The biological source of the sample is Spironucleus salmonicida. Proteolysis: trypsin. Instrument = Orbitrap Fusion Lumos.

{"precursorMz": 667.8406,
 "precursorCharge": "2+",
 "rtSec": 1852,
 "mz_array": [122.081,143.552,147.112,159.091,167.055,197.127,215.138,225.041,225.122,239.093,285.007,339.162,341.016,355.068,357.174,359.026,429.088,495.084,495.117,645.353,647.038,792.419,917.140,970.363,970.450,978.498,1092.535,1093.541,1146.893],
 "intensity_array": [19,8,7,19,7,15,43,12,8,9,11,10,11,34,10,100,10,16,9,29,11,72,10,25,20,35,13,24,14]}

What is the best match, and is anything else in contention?
1. EINWFNAELAK (0.99)

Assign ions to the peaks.
147.112: y1 +K, 645.353: y6, 792.419: y7 +F, 978.498: y8 +W, 1092.535: y9 +N, 357.174: b3 +EIN, 225.122: b2-H2O, 339.162: b3-H2O, 215.138: a2, 159.091: imm. W

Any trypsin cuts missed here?
Missed cleavages: none.

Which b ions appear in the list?
b3.

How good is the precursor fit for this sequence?
The mass error is 0.0 ppm, as the calculated m/z is 667.8406.

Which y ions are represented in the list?
y1, y6, y7, y8 and y9.